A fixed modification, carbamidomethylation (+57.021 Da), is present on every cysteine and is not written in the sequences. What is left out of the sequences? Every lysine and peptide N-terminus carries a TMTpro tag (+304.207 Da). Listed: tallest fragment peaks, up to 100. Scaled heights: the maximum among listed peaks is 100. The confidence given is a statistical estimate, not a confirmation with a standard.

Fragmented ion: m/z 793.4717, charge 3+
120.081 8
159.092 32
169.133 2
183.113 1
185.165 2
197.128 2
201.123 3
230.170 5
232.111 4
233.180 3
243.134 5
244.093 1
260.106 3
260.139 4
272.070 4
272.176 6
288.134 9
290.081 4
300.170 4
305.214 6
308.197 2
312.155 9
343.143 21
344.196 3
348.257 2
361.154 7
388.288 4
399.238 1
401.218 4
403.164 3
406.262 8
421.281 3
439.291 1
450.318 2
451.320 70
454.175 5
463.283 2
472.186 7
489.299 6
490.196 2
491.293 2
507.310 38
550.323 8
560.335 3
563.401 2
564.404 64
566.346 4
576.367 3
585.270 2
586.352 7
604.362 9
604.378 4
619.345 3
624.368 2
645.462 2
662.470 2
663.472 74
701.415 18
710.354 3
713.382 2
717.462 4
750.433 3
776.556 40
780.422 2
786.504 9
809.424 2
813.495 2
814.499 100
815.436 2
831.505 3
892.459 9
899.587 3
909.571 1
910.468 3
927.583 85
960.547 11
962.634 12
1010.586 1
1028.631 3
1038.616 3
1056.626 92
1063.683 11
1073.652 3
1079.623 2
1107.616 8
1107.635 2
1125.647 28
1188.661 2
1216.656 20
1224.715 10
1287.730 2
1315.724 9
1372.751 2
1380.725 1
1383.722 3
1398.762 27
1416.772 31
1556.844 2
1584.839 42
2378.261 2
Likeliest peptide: TTPPLLECVTWIVLK (confidence 0.99)
Chemical formula: C99[13C]14H186N20[15N]4O28S
Calculated mass: 2377.3940 Da
Backbone bonds with an ion: 14 of 14
From protein: Carbonic anhydrase 2 (Ca2, P27139)
Position in protein: 198-212
Organism: Rattus norvegicus
Identified fragments:
m/z 451.32: y1
m/z 564.40: y2
m/z 663.47: y3
m/z 776.56: y4
m/z 962.63: y5
m/z 1063.68: y6
m/z 406.26: b1
m/z 507.31: b2
m/z 604.36: b3
m/z 701.42: b4
m/z 814.50: b5
m/z 927.58: b6
m/z 1056.63: b7
m/z 1216.66: b8
m/z 1315.72: b9
m/z 1416.77: b10
m/z 645.46: y3-H2O
m/z 489.30: b2-H2O
m/z 586.35: b3-H2O
m/z 909.57: b6-H2O
m/z 1038.62: b7-H2O
m/z 1398.76: b10-H2O
m/z 1584.84: b11-H2O
m/z 576.37: a3
m/z 786.50: a5
m/z 899.59: a6
m/z 1028.63: a7
m/z 1188.66: a8
m/z 1287.73: a9
m/z 183.11: int. VT-H2O
m/z 201.12: int. VT
m/z 232.11: int. CV-CO
m/z 243.13: int. LE
m/z 260.11: int. CV
m/z 260.14: int. TW-CO
m/z 272.07: int. EC-H2O
m/z 272.18: int. WI-CO
m/z 288.13: int. TW
m/z 290.08: int. EC
m/z 300.17: int. WI
m/z 308.20: int. PPL
m/z 343.14: int. CVT-H2O
m/z 361.15: int. CVT
m/z 399.24: int. WIV
m/z 401.22: int. TWI
m/z 403.16: int. LEC
m/z 421.28: int. PPLL
m/z 490.20: int. ECVT
m/z 550.32: int. PPLLE
m/z 710.35: int. PPLLEC
m/z 159.09: imm W
m/z 305.21: whole tag

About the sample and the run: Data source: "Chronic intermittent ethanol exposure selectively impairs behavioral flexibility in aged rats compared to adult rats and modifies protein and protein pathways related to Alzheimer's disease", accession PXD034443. Source organism: Rattus norvegicus. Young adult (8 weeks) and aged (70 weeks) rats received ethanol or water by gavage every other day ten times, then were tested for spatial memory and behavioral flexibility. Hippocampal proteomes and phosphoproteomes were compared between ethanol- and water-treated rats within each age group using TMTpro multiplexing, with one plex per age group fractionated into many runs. Sample conditions: material: hippocampus; time: aged (70 weeks old at start); tmt mix: ethanol gavage and water gavage rats; fraction: 21. Proteolysis: trypsin. The instrument in this experiment was Q Exactive HF.